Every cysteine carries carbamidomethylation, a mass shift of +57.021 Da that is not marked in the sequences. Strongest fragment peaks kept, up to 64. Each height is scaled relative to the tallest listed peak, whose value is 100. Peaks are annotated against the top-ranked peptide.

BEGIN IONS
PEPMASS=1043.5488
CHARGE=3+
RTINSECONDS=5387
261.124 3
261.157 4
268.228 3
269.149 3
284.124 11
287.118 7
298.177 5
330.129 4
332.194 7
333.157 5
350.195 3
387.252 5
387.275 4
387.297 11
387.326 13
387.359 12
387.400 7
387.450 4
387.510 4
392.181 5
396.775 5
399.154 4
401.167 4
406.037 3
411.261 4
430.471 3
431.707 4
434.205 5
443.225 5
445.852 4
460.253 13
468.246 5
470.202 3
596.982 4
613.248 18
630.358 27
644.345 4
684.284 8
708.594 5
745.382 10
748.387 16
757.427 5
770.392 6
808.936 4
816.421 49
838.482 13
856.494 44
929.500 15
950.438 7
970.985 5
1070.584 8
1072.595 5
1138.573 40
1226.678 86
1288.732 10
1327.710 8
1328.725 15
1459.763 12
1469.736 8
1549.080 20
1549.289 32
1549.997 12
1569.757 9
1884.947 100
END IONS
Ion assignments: 261.16 -> y(3) +GGK, 332.19 -> y(4) +A, 460.25 -> y(5) +Q, 630.36 -> y(7) +GI, 745.38 -> y(8) +D, 816.42 -> y(9) +A, 929.50 -> y(10) +I, 1226.68 -> y(13) +PSL, 1327.71 -> y(14) +T, 333.16 -> b(3) +QGF, 434.21 -> b(4) +T, 644.35 -> b(6) +PI, 757.43 -> b(7) +L, 856.49 -> b(8) +V, 1070.58 -> b(10) +DV, 443.23 -> y(5)-NH3, 838.48 -> b(8)-H2O, 1469.74 -> b(14)-NH3, 1884.95 -> b(18)-H2O, 298.18 -> int PSL, 330.13 -> int DVD, 401.17 -> int DVDA, 411.26 -> int PSLI
Top candidate: QGFTPILVDVDAETALMTPSLIADGIQAGGK
Confidence: confident, 99%
Elemental formula: C138H226N34O46S; Calculated monoisotopic mass: 3127.6111 Da; Precursor error: +4.3 ppm; Explained intensity: 55%; Observed mass: 3127.625 Da; Stretches of unproven order: Q1-F3, P5-I6, D9-V10, D11-M17, P19-L21, G25-I26, G29-K31

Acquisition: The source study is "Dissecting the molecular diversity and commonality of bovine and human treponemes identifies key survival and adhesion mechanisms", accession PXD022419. Sample details: organism: Treponema phagedenis; material: cell pellet. Digestion enzyme: trypsin. The instrument was Q Exactive.